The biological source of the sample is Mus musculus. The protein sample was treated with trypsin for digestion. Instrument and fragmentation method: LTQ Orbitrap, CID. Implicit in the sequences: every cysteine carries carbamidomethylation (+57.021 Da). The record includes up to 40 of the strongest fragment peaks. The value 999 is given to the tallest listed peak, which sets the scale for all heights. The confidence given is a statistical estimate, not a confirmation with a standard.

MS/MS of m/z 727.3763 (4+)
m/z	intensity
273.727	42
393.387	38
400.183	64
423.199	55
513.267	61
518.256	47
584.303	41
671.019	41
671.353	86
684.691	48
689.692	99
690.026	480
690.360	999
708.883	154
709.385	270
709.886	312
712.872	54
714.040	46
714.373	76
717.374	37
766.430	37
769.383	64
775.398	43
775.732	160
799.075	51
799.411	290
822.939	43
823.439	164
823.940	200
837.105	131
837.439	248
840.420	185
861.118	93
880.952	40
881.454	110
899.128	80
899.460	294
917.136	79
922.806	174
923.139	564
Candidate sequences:
* (+43.01)-VADALANAAGHLDDLPGALSALSDLHAHK, 25%
Measured neutral mass: 2905.476 Da
What each peak is:
273.727	42	unassigned
393.387	38	unassigned
400.183	64	b4
423.199	55	unassigned
513.267	61	b5
518.256	47	unassigned
584.303	41	b6
671.019	41	unassigned
671.353	86	unassigned
684.691	48	unassigned
689.692	99	y20^3
690.026	480	unassigned
690.360	999	unassigned
708.883	154	y14^2
709.385	270	unassigned
709.886	312	unassigned
712.872	54	unassigned
714.040	46	unassigned
714.373	76	unassigned
717.374	37	unassigned
766.430	37	unassigned
769.383	64	b8
775.398	43	unassigned
775.732	160	unassigned
799.075	51	unassigned
799.411	290	unassigned
822.939	43	y16^2
823.439	164	unassigned
823.940	200	unassigned
837.105	131	unassigned
837.439	248	unassigned
840.420	185	b9
861.118	93	unassigned
880.952	40	unassigned
881.454	110	unassigned
899.128	80	unassigned
899.460	294	unassigned
917.136	79	unassigned
922.806	174	unassigned
923.139	564	unassigned